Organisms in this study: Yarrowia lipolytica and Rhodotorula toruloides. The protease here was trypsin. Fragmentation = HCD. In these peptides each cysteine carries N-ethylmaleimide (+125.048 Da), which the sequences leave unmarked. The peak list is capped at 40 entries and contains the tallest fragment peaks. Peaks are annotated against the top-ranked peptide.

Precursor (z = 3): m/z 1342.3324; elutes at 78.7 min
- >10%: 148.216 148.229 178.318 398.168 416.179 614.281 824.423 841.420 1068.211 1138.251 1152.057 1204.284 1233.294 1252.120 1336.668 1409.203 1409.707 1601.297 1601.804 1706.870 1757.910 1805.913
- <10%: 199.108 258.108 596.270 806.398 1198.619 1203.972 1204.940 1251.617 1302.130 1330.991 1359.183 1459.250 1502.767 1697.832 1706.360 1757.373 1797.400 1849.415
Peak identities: y15^2 841.420; y23^2 1251.617; y24^2 1302.130; y26^2 1409.203; y32^2 1706.360; b3 258.108; b5 416.179; b7 614.281; b9 824.423; b32^2 1601.297; y32-NH3^2 1697.832; b5-H2O 398.168; b7-H2O 596.270; b9-H2O 806.398; parent-NH3^3 1336.668; y23^2 isotope 1252.120; y26^2 isotope 1409.707; b32^2 isotope 1601.804
Leading candidate: EGAASPTPLPTSVTLTSLSGYANQPSRPSFEGSQIYASR
How sure: 0.60
Not ruled out: anything else (prob. 0.40)
Measured neutral mass: 4023.975 Da